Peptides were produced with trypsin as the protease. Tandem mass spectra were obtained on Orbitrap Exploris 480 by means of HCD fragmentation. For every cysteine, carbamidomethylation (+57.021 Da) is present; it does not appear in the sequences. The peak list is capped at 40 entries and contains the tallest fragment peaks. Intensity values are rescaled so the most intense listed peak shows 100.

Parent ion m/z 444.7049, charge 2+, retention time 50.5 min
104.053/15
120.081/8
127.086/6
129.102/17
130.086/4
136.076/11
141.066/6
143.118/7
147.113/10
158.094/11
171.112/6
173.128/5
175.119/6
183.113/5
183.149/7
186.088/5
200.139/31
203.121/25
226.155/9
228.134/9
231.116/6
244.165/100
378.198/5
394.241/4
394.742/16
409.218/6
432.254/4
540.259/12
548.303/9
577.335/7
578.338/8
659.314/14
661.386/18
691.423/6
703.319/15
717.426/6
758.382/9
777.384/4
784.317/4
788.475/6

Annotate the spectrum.
703.319: y5
104.053: imm(M)
540.259: y4
158.094: a2
136.076: imm(Y)
120.081: imm(F)
409.218: y3
175.119: y1
186.088: b2

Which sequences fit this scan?
* NAYMSFR: 0.98

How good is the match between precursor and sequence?
Calculated m/z: 444.7053; error: -0.8 ppm.

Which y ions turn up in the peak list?
y1, y3, y4 and y5.